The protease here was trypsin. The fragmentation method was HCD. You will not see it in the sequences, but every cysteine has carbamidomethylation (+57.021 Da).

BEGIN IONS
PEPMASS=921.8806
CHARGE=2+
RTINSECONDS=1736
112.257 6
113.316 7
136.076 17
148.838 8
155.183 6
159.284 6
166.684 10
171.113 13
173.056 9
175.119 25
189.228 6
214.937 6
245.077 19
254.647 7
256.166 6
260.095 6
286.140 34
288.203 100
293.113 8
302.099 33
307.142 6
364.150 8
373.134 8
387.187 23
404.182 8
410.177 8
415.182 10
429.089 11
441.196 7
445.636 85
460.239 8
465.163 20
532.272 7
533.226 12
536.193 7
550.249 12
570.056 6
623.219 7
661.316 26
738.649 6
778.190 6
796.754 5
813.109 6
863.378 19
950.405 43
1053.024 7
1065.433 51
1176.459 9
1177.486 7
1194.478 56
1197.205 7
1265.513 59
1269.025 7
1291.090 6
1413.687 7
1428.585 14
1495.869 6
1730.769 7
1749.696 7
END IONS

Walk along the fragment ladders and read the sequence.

The precursor sits at m/z 921.8806 with charge 2+, so the neutral mass is 1841.747 Da.

y series, C-terminal residue first, counted from water plus a proton (19.018):
y1 175.119: +156.101 = R
y2 288.203: +113.084 = L/I
y4 532.272: +244.069 = a mass that would fit D + E, or M(+15.99) + P
y5 661.316: +129.044 = E
y7 863.378: +202.062 = a mass that would fit A + M, or D + S
y8 950.405: +87.027 = S
y9 1065.433: +115.028 = D
y10 1194.478: +129.045 = E
y11 1265.513: +71.035 = A
y12 1428.585: +163.072 = Y
End of the y ladder to MH+: 414.17 = an unresolved gap

b ions in order from the N-terminus, measured from a proton (1.007):
b2 171.113: +170.106 = a mass that would fit A + V, or G + L/I
b3 286.140: +115.027 = D
b4 415.182: +129.042 = E

Together the steps give [170.106 Da]DEYAEDS[202.062 Da]E[244.069 Da]LR, with each open stretch written as its mass. Mass does not tell L from I, so L stands for either.

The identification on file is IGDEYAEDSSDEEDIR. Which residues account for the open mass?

IG weighs 170.106, for the gap of 170.106.
SD weighs 202.059, for the gap of 202.062.
ED weighs 244.070, for the gap of 244.069.
Total: 1841.744 Da calculated, 1841.747 Da from the precursor.

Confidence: very strong
Annotation: 175.119 y1+; 288.203 y2+; 532.272 y4+; 661.316 y5+; 863.378 y7+; 950.405 y8+; 1065.433 y9+; 533.226 y9++; 1194.478 y10+; 1265.513 y11+; 1428.585 y12+; 171.113 b2+; 286.140 b3+; 415.182 b4+; 1176.459 y10-H2O+; 387.187 a4+; 173.056 int. GD; 245.077 int. DE; 293.113 int. EY; 302.099 int. GDE; 364.150 int. EYA; 465.163 int. GDEY; 136.076 immonium Y